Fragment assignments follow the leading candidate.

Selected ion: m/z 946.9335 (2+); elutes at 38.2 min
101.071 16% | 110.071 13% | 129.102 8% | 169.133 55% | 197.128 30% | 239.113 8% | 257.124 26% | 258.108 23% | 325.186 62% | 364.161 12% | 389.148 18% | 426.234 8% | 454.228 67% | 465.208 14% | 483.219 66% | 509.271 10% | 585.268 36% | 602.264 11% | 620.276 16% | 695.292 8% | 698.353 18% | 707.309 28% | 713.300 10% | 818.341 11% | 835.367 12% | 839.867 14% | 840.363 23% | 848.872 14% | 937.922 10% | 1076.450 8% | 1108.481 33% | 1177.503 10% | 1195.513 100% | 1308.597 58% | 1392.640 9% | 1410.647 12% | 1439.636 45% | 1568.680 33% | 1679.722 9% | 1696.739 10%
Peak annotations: 101.071 imm Q; 110.071 imm H; 169.133 a2; 197.128 b2; 239.113 y2-H2O; 257.124 y2; 258.108 QE internal; 325.186 b3; 364.161 HPE internal; 389.148 QEM internal; 426.234 a4; 454.228 b4; 465.208 y4-H2O; 483.219 y4; 585.268 b5; 602.264 y5-H2O; 620.276 y5; 698.353 b6; 707.309 y6; 818.341 y7-NH3; 835.367 y7; 839.867 y14-H2O++; 840.363 y14-NH3++; 848.872 y14++; 937.922 precursor-H2O++; 1108.481 y9; 1177.503 y10-H2O; 1195.513 y10; 1308.597 y11; 1392.640 b12-H2O; 1410.647 b12; 1439.636 y12; 1568.680 y13; 1679.722 y14-NH3; 1696.739 y14
Assignment: PVQEMLSC(cam)LQSHPEHT [confident, 99%]
Molecular formula: C79H125N23O27S2
Theoretical neutral mass: 1891.8557 Da
Share of listed intensity explained: 95%
Bond coverage: 11 of 15
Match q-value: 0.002
Protein: Glycerol-3-phosphate dehydrogenase 1-like protein (GPD1L, Q8N335)
Residues: 336-351
Species: Homo sapiens
Residues the ladder does not order: P1-V2, C8-L9, P13-E14, H15-T16

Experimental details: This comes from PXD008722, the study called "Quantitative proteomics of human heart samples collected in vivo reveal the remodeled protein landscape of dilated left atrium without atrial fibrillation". Sample organism: Homo sapiens. Recorded for this sample: material: right atrium biopsy; clinical group: mitral valve regurgitation; fraction: 12. Proteolysis: trypsin. MS instrument: Q Exactive | fragmentation: HCD.